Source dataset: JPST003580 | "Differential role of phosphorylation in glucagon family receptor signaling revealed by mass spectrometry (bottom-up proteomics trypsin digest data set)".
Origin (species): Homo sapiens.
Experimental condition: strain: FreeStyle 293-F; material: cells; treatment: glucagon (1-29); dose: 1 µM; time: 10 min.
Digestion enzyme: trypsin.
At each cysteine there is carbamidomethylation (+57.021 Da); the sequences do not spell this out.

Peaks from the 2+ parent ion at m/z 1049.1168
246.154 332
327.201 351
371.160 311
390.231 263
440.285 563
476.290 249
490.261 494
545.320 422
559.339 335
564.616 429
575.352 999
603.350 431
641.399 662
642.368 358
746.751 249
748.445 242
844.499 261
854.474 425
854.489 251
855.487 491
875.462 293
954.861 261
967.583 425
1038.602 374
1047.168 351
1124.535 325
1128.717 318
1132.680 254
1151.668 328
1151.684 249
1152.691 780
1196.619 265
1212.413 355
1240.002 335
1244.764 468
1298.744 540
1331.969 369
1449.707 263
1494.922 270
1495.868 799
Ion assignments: 246.154: y2, 327.201: b4, 440.285: b5, 575.352: a6, 603.350: b6, 641.399: int(PVFLAI), 854.489: y9, 967.583: y10, 1038.602: y11, 1151.684: y12, 1298.744: y13
Rank 1: VIGGLYPVFLAIPVNGGLAAR
Certainty: 90%
Modified residues: none
Formula: C100H161N25O24
Precursor mass error: +2.1 ppm
Explained intensity: 33%
Cleavages seen: 9 of 20
Protein match: Transmembrane protein 126A (TMEM126A, Q9H061)
Protein positions: 112-132
Observed mass: 2096.219 Da
Peptide ends: one end was not made by the enzyme